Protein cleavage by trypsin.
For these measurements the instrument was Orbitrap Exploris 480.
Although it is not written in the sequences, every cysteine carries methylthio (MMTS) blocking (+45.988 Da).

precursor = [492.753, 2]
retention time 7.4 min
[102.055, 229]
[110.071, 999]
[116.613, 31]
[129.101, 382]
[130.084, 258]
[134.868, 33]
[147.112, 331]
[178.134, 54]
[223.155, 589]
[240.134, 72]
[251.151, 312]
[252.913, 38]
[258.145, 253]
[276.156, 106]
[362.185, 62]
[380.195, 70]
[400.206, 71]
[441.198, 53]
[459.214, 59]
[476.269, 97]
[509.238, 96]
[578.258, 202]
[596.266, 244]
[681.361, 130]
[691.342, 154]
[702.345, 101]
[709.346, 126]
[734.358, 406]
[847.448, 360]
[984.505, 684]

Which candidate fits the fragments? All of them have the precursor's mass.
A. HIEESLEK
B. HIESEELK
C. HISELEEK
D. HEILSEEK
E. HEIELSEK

Candidate A, HIEESLEK.

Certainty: 0.99
Fragment ions:
* 102.055 = E immonium
* 110.071 = H immonium
* 129.101 = y1-H2O+
* 130.084 = y1-NH3+
* 147.112 = y1+
* 223.155 = a2+
* 251.151 = b2+
* 258.145 = y2-H2O+
* 276.156 = y2+
* 362.185 = b3-H2O+
* 380.195 = b3+
* 476.269 = y4+
* 509.238 = b4+
* 578.258 = b5-H2O+
* 596.266 = b5+
* 681.361 = a6+
* 691.342 = b6-H2O+
* 709.346 = b6+
* 734.358 = y6+
* 847.448 = y7+
* 984.505 = precursor+